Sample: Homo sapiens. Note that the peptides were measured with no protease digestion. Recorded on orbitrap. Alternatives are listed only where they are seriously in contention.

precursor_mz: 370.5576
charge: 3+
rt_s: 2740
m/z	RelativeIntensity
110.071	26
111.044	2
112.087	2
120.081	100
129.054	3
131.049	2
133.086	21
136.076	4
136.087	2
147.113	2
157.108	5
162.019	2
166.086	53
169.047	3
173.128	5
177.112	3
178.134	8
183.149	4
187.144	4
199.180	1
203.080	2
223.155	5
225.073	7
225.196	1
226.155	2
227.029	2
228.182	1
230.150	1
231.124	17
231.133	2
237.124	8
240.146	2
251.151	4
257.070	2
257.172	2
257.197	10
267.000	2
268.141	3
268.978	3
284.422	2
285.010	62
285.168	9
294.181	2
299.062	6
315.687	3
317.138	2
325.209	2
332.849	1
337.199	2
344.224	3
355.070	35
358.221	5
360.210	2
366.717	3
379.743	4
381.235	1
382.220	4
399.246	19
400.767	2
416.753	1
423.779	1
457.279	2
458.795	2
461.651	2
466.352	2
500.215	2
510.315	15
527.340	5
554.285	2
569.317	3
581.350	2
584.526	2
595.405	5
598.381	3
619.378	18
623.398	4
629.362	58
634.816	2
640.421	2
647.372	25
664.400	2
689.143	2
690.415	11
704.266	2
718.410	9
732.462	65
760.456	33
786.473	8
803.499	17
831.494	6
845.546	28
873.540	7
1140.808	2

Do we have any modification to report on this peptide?
No modifications to list.

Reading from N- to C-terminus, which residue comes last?
Phenylalanine (F)

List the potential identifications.
RQPKHLLAF - very strong

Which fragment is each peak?
110.071,H immonium
112.087,R-NH3 immonium
120.081,F immonium
166.086,y1
223.155,int. HL-CO
226.155,int. PK
237.124,y2
251.151,int. HL
257.172,a2
268.141,b2-NH3
285.168,b2
382.220,b3
510.315,b4
619.378,a5
629.362,b5-H2O
647.372,b5
732.462,a6
760.456,b6
845.546,a7
873.540,b7